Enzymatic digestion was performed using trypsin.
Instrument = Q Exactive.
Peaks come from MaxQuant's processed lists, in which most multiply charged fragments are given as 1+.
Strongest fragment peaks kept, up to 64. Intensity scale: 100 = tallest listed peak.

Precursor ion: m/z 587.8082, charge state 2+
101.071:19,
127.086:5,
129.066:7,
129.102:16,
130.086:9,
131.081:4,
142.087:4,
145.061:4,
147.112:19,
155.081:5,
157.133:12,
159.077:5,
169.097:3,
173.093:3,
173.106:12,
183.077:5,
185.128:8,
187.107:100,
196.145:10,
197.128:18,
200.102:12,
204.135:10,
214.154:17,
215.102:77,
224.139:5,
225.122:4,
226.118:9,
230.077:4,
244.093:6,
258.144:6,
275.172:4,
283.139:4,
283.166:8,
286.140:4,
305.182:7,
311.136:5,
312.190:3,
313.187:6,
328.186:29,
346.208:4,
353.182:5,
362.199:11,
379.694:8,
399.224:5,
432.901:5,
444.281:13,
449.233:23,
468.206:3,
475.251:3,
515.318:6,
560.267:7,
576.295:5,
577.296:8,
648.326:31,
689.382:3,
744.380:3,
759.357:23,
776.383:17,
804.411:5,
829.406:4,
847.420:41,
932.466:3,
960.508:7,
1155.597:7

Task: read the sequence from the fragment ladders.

The precursor is at m/z 587.8082, its charge is 2+, and its neutral mass is 1173.602 Da.

y ladder, starting at 19.018 for water plus a proton, read from the C-terminus:
y1 147.112: +128.094 = K
y2 204.135: +57.023 = G
y3 305.182: +101.047 = T
y4 362.199: +57.017 = G
y5 449.233: +87.034 = S
y6 577.296: +128.063 = Q
y7 648.326: +71.030 = A
y8 776.383: +128.057 = Q
y9 847.420: +71.037 = A
y10 960.508: +113.088 = L/I
From the last y ion to the whole peptide (MH+): 214.10 = possibly D + V

b ladder, starting at 1.007 for a proton, read from the N-terminus:
b2 215.102: +214.095 = possibly D + V
b3 328.186: +113.084 = L/I
b4 399.224: +71.038 = A

Partial sequence: <gap 214.095>LAQAQSGTGK. Leu and Ile weigh the same, so both are written L.

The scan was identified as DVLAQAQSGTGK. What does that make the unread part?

214.095 = DV (calculated 214.095)
Total: 1173.599 Da calculated, 1173.602 Da from the precursor.

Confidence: confident
Ion assignments: 101.071 immonium Q, 129.102 y1-H2O+, 130.086 y1-NH3+, 131.081 GT-CO internal, 145.061 SG internal, 147.112 y1+, 157.133 LA-CO internal, 159.077 GT internal, 185.128 LA internal, 187.107 a2+, 200.102 AQ internal, 204.135 y2+, 215.102 b2+, 305.182 y3+, 313.187 LAQ internal, 328.186 b3+, 362.199 y4+, 379.694 y8-H2O++, 399.224 b4+, 449.233 y5+, 560.267 y6-NH3+, 577.296 y6+, 648.326 y7+, 759.357 y8-NH3+, 776.383 y8+, 829.406 y9-H2O+, 847.420 y9+, 960.508 y10+